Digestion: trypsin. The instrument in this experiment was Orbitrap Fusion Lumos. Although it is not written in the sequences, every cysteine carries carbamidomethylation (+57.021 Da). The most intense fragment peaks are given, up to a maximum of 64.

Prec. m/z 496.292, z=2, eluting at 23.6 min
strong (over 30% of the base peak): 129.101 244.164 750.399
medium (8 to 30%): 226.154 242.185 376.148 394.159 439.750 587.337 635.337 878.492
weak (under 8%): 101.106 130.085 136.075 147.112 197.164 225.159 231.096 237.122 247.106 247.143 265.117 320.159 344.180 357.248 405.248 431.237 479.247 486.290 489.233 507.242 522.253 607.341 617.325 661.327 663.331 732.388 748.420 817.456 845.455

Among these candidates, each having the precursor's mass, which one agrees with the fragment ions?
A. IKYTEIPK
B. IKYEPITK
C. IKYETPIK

The answer is A, IKYTEIPK. b and y ions with a match: 12 for A, 7 for B and 10 for C.

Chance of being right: 0.99
Peak annotations: {"immonium K": 101.106, "y1-H2O": 129.101, "y1-NH3": 130.085, "immonium Y": 136.075, "y1": 147.112, "b2-NH3": 225.159, "y2-H2O": 226.154, "internal TE": 231.096, "internal YT-CO": 237.122, "b2": 242.185, "y2": 244.164, "internal YT-H2O": 247.106, "internal YT": 265.117, "internal TEI": 344.180, "y3": 357.248, "internal YTE-H2O": 376.148, "internal YTE": 394.159, "b3": 405.248, "y7-NH3^2+": 431.237, "y7^2+": 439.750, "y4": 486.290, "internal YTEI": 507.242, "internal KYTE": 522.253, "y5": 587.337, "a5": 607.341, "b5-H2O": 617.325, "b5": 635.337, "y6-H2O": 732.388, "b6": 748.420, "y6": 750.399, "y7": 878.492}